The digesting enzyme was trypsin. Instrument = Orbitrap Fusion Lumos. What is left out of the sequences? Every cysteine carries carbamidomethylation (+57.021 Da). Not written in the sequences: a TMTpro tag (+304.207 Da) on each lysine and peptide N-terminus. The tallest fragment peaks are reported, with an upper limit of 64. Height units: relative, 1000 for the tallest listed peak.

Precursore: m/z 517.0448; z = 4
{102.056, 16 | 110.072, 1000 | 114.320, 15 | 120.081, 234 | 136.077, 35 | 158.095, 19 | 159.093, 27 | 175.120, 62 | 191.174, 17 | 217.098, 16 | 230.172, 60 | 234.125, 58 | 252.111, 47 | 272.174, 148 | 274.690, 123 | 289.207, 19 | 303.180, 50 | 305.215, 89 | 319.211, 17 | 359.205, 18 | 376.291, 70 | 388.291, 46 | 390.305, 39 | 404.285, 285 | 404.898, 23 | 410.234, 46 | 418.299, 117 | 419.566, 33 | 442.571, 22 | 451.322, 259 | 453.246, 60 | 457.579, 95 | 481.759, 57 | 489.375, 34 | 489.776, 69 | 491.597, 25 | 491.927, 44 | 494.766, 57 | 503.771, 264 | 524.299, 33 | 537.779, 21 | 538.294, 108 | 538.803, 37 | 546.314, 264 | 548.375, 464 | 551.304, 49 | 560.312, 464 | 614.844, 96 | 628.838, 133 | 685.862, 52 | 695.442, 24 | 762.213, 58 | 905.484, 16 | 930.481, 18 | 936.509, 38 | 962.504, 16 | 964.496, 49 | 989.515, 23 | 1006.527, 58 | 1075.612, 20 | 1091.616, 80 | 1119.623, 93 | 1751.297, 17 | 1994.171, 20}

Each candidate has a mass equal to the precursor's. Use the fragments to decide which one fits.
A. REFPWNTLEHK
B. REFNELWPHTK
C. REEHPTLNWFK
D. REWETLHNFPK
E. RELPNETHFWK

The peptide is REWETLHNFPK (D).

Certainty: 99%
Peak assignments: imm. E at 102.056; imm. H at 110.072; imm. F at 120.081; imm. W at 159.093; internal HN at 252.111; y2^2 at 274.690; cleaved tag at 305.215; b7^3 at 419.566; y1 at 451.322; b4^2 at 453.246; b8^3 at 457.579; b5-18^2 at 494.766; b5^2 at 503.771; y2 at 548.375; b6-18^2 at 551.304; b6^2 at 560.312; b7^2 at 628.838; b8^2 at 685.862; y3 at 695.442; b4 at 905.484; b5-17 at 989.515; b5 at 1006.527; a6 at 1091.616; b6 at 1119.623